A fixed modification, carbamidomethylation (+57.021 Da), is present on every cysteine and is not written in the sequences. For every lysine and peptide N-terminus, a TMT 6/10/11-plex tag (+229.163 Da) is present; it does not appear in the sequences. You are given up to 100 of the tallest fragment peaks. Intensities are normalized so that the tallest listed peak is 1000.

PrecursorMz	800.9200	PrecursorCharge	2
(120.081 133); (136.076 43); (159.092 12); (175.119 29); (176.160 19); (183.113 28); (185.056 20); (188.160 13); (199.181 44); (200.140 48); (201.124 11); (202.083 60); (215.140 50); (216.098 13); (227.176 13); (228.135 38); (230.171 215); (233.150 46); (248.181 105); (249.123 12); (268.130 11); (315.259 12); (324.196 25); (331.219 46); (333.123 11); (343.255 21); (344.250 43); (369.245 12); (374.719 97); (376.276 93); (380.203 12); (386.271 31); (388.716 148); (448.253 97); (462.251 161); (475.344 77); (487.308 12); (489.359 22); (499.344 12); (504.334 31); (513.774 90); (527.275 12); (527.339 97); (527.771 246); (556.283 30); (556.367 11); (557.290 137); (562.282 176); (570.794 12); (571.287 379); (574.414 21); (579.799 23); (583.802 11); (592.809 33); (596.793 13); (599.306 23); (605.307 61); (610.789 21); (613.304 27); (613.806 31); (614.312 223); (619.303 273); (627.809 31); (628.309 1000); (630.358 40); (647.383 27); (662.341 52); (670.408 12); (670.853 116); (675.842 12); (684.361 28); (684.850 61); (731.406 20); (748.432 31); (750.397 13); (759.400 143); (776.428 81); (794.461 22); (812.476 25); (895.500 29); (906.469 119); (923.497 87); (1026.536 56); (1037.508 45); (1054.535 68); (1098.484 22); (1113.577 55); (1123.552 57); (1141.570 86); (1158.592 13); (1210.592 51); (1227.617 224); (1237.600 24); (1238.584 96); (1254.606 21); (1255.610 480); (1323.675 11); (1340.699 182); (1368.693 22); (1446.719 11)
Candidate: RFNEFMSNILT (secure, 99%)
Error: -1.7 ppm | Backbone bonds with an ion: 8 of 10 | Source protein: Phosphatidylinositol 5-phosphate 4-kinase type-2 beta (PIP4K2B, P78356) | Protein positions: 406-416 | Stretches of unproven order: F2-N3, L10-T11
Matched peaks: y2 = 233.150 | b1 = 386.271 | b3 = 647.383 | b4 = 776.428 | b5 = 923.497 | b5²⁺ = 462.251 | b6 = 1054.535 | b6²⁺ = 527.771 | b7 = 1141.570 | b7²⁺ = 571.287 | b8 = 1255.610 | b8²⁺ = 628.309 | b9 = 1368.693 | b9²⁺ = 684.850 | y2-H2O = 215.140 | b3-NH3 = 630.358 | b4-NH3 = 759.400 | b5-NH3 = 906.469 | b6-NH3 = 1037.508 | b7-H2O = 1123.552 | b7-H2O²⁺ = 562.282 | b8-H2O = 1237.600 | b8-NH3 = 1238.584 | b8-H2O²⁺ = 619.303 | b9-H2O²⁺ = 675.842 | a4 = 748.432 | a5 = 895.500 | a6 = 1026.536 | a7 = 1113.577 | a8 = 1227.617 | a9 = 1340.699 | int IL-CO = 199.181 | int NI-CO = 200.140 | int SN = 202.083 | int IL = 227.176 | int NI = 228.135 | int MSN = 333.123 | immonium F = 120.081 | cleaved tag = 230.171

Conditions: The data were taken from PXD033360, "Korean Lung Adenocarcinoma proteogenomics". Sample source (organism): Homo sapiens. Sample details: material: lung tissue; clinical group: never-smoker lung adenocarcinoma without EGFR or ALK alteration; extract: tryptic peptides, high-pH reversed-phase fraction, global proteome; fraction: 17. Peptides were produced with trypsin as the protease. The instrument was Q Exactive, and the fragmentation method was HCD.